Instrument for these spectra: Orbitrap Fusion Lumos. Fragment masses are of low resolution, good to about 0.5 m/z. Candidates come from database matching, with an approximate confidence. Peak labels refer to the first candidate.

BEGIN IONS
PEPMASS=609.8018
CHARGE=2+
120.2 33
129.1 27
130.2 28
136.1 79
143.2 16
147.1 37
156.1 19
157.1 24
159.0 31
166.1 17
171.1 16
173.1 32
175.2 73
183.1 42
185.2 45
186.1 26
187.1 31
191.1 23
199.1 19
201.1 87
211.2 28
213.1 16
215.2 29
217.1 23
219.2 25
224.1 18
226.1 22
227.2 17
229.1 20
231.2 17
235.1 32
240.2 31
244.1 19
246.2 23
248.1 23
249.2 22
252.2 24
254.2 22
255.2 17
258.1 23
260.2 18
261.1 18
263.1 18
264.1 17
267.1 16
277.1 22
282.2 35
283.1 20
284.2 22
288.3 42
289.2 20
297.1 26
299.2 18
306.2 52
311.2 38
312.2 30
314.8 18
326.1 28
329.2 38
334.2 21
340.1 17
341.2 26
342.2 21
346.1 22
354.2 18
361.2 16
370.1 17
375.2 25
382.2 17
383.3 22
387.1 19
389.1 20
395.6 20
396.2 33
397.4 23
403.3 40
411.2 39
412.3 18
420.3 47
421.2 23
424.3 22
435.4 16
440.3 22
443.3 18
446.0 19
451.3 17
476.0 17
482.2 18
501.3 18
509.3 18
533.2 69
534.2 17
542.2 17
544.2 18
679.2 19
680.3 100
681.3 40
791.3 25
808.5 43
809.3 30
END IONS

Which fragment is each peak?
175.2 -> y1 +R; 306.2 -> y2 +M; 420.3 -> y3 +N; 533.2 -> y4 +L; 680.3 -> y5 +F; 808.5 -> y6 +Q; 211.2 -> b2 +(-nh3)-QV; 282.2 -> b3 +A; 411.2 -> b4 +E; 183.1 -> a2; 254.2 -> a3; 120.2 -> Imm-F; 534.2 -> y4 M+1; 681.3 -> y5 M+1

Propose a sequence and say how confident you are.
(-nh3)-QVAEQFLNMR 0.99